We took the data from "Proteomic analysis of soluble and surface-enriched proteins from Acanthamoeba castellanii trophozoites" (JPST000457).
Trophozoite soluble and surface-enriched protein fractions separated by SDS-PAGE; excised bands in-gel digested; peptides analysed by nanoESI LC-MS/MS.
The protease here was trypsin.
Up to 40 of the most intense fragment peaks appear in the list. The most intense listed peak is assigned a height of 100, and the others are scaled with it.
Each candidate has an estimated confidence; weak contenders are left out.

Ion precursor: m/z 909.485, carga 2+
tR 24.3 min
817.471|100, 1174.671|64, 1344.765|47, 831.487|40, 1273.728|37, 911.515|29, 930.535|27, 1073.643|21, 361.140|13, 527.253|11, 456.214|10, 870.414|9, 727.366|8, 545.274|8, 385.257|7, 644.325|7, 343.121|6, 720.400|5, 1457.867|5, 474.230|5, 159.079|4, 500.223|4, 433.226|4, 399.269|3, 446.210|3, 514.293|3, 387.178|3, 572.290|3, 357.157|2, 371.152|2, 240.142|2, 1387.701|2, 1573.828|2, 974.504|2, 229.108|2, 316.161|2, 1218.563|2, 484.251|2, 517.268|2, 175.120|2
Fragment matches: 175.12 = y1 +R, 385.26 = y3 +PI, 817.47 = y7, 930.54 = y8 +L, 1174.67 = y10 +TE(+14.02), 1273.73 = y11 +V, 1344.77 = y12 +A, 1457.87 = y13 +I, 159.08 = b2 +SA, 361.14 = b4 +SD, 644.33 = b7 +IAV, 343.12 = b4-H2O, 456.21 = b5-H2O, 527.25 = b6-H2O, 727.37 = b8-H2O, 870.41 = b9-H2O
Sequence: SASDIAVTE(+14.02)LPPTHPIR 90%
Modified residues: methylation on E9 | Chemical formula: C80H132N22O26 | Calculated mass: 1816.9683 Da | Intensity explained: 70% | Backbone bonds with an ion: 9 of 16 | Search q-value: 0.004 | Observed mass: 1816.955 Da